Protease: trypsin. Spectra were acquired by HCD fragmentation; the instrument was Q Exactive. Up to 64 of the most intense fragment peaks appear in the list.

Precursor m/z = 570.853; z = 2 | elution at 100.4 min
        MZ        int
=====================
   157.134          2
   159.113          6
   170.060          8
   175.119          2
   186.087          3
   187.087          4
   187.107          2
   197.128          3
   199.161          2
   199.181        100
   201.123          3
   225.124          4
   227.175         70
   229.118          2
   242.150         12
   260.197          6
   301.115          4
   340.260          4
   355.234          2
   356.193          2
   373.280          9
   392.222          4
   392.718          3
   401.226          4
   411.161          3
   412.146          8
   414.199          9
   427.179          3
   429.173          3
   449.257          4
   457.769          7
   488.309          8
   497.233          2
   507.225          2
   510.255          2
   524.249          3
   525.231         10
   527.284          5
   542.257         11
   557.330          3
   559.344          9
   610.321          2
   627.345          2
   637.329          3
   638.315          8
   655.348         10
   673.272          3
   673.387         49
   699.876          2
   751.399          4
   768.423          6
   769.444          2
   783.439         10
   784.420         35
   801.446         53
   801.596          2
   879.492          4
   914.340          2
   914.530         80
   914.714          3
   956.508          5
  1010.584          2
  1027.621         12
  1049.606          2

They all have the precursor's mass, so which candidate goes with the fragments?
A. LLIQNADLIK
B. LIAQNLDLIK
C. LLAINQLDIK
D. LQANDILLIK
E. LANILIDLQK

A = LLIQNADLIK. b and y ion matches: 13 for A, 8 for B, 6 for C, 7 for D and 1 for E.

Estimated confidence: 0.99
Fragment matches: 260.197 y2 +IK, 373.280 y3 +L, 488.309 y4 +D, 559.344 y5 +A, 673.387 y6 +N, 801.446 y7 +Q, 401.226 y7^2+, 914.530 y8 +I, 457.769 y8^2+, 1027.621 y9 +L, 227.175 b2 +LL, 340.260 b3 +I, 768.423 b7, 783.439 y7-18, 784.420 y7-17, 392.222 y7-18^2+, 392.718 y7-17^2+, 449.257 y8-17^2+, 1010.584 y9-17, 751.399 b7-17, 199.181 a2, 186.087 internal NA, 201.123 internal DL-28, 229.118 internal DL, 242.150 internal IQ, 301.115 internal NAD, 355.234 internal LIQ, 356.193 internal IQN, 414.199 internal NADL, 429.173 internal QNAD